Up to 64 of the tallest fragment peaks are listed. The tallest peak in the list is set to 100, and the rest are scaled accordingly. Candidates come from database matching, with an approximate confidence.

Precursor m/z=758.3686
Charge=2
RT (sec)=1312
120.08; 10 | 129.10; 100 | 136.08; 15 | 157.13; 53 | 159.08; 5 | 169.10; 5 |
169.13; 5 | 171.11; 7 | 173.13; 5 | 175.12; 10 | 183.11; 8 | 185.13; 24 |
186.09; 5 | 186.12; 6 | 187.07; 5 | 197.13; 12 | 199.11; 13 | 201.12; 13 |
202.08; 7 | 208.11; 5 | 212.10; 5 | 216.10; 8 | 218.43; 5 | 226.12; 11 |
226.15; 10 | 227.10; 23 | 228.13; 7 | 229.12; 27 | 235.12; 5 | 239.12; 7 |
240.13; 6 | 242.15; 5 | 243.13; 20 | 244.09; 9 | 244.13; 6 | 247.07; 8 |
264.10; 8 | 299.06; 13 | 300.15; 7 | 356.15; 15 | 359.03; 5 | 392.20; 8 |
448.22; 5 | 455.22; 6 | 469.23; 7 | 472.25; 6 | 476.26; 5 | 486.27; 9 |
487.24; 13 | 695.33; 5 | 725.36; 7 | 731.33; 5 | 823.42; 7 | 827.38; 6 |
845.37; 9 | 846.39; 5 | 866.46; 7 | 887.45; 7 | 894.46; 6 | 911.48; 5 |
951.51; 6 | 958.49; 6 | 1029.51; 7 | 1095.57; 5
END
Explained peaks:
y4	487.24
y8	887.45
y9	958.49
b2	185.13
b3	242.15
b12	1029.51
y2-H2O	243.13
y4-H2O	469.23
a2	157.13
GGS internal	202.08
LGG internal	228.13
GDA internal	244.09
PEE internal	356.15
Best match: ALGGSGDAGKTNPEEL
Match probability: 85%
Other candidates: none of these, 15%
Chemical formula: C62H102N18O26; Theoretical neutral mass: 1514.7213 Da; From protein: OsmC-like protein (AA0117_g6734, A0A177D985); Measured neutral mass: 1514.723 Da

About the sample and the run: The sample was digested using trypsin. The measurements were made on Q Exactive.